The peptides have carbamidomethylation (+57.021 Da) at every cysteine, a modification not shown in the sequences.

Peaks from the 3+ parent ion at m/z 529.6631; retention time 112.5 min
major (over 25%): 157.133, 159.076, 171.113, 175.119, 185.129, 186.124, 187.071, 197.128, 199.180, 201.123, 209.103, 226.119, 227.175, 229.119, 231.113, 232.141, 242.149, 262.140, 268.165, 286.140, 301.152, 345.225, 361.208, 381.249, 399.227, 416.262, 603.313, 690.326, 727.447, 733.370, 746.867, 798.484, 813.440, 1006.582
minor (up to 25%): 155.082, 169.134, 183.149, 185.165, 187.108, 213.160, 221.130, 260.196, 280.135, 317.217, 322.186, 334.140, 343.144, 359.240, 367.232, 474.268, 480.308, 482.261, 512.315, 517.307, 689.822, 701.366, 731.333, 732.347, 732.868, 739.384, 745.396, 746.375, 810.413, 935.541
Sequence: AGILIIAHAPLASALR
Probability correct: 99%
Calculated monoisotopic mass: 1585.9668 Da | Precursor error: +0.4 ppm | Share of listed intensity explained: 17% | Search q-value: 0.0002 | From protein: Phosphotransferase system, fructose-specific component IIA (Rmet_0244, Q1LRU6) | Location: 2-17 | Measured neutral mass: 1585.967 Da
Fragment assignments: 727.447 -> y7, 175.119 -> y1, 798.484 -> y8, 242.149 -> b3, 1006.582 -> y10, 359.240 -> y3, 935.541 -> y9, 517.307 -> y5

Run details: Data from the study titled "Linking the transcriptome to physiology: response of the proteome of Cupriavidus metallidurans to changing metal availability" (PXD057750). The sample was sourced from Cupriavidus metallidurans CH34. Experimental condition: medium: Tris-buffered mineral salt medium with sodium gluconate. Proteins were digested with trypsin. Recorded with HCD fragmentation (instrument: Orbitrap Exploris 480).